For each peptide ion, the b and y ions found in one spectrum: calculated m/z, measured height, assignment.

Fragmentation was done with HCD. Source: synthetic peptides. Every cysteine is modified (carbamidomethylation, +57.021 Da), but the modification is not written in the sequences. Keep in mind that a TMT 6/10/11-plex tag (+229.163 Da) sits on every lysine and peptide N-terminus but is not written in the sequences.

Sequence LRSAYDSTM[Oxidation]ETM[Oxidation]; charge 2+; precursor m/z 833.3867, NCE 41
166.053	40	y1
267.101	23	y2
343.254	6	b1
468.261	100	b6++
499.355	6	b2
511.777	17	b7++
562.301	33	b8++
586.387	3	b3
635.819	10	b9++
657.424	4	b4
700.340	3	b10++
820.488	9	b5
935.515	71	b6
1022.547	11	b7
1123.594	16	b8

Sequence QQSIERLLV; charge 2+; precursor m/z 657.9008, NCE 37
231.170	19	y2
358.229	38	b1
486.287	100	b2
500.355	25	y4
542.819	25	b7++
573.319	25	b3
599.361	38	b8++
629.398	6	y5
686.403	44	b4
815.446	25	b5
829.514	12	y7
957.573	31	y8

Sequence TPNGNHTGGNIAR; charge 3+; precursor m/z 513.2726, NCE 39
175.119	41	y1
246.156	7	y2
331.218	54	b1
359.240	4	y3
413.220	6	y8++
425.722	15	b6++
476.246	7	b7++
530.305	14	y5
542.314	11	b3
587.326	100	y6
590.289	10	b10++
599.335	26	b4
688.374	76	y7
713.378	78	b5
825.433	10	y8

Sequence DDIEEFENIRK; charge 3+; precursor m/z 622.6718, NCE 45
266.692	2	y2++
323.234	5	y3++
345.197	64	b1
376.276	61	y1
380.256	10	y4++
444.777	2	y5++
460.224	100	b2
518.311	7	y6++
532.377	2	y2
573.308	30	b3
582.832	3	y7++
647.354	1	y8++
702.351	36	b4
703.896	4	y9++
759.504	2	y4
761.409	2	y10++
831.393	32	b5
888.546	1	y5
978.462	5	b6
1035.615	2	y6
1107.504	4	b7
1221.547	3	b8
1293.700	3	y8

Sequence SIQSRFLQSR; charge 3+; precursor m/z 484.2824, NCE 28
175.119	70	y1
252.150	3	y4++
262.151	25	y2
317.202	14	b1
325.685	10	y5++
390.210	47	y3
401.243	100	b5++
403.735	6	y6++
430.286	53	b2
447.251	7	y7++
474.777	19	b6++
503.294	51	y4
511.281	9	y8++
531.319	50	b7++
558.345	35	b3
567.823	11	y9++
595.348	83	b8++
638.864	68	b9++
645.377	7	b4
650.362	56	y5

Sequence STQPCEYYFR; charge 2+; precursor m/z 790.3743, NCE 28
175.119	54	y1
317.202	34	b1
322.187	14	y2
418.250	26	b2
485.251	4	y3
546.308	100	b3
648.314	48	y4
777.357	8	y5
803.392	12	b5
932.435	54	b6
937.387	4	y6
1034.440	73	y7
1095.498	32	b7
1162.499	14	y8
1258.561	23	b8
1263.546	26	y9